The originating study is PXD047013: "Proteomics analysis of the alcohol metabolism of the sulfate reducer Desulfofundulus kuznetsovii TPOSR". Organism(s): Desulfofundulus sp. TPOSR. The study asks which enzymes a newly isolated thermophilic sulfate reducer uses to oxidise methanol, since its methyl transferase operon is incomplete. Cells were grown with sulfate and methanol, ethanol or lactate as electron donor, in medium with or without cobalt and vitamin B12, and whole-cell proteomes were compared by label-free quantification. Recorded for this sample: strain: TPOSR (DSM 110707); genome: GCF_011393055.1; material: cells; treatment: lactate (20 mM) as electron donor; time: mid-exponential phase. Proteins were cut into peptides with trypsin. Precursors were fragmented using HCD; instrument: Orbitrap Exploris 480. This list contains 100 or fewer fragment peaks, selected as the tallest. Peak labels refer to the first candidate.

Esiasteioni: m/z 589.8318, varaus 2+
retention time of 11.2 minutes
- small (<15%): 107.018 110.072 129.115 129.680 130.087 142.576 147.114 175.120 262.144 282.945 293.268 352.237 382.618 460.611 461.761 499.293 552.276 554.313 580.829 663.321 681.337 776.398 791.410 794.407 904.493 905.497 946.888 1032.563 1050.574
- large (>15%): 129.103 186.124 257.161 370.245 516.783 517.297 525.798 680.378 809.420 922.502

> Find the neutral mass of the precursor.
It comes to 1177.649 Da, via (m/z − 1.00728) × 2.

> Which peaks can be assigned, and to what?
y1 +K: 147.114
y2 +D: 262.144
y5 +YRV: 680.378
y6 +E: 809.420
y7 +I: 922.502
y7²⁺: 461.761
y8 +K: 1050.574
y8²⁺: 525.798
y9²⁺ +G: 554.313
b3 +AGK: 257.161
b4 +I: 370.245
b5 +E: 499.293
b9: 1032.563
b9²⁺: 516.783
y1-H2O: 129.103
y1-NH3: 130.087
y6-H2O: 791.410
y7-H2O: 904.493
y8-NH3²⁺: 517.297
b4-H2O: 352.237
precursor-H2O²⁺: 580.829
internal-GK: 186.124
imm. R: 129.115
y7-H2O isotope: 905.497

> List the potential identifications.
AGKIEYRVDK 0.99

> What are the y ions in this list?
y1, y2, y5, y6, y7, y8 and y9.

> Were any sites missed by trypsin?
Yes, 2; the enzyme did not cut after K3 and R7.

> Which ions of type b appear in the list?
b3, b4, b5 and b9.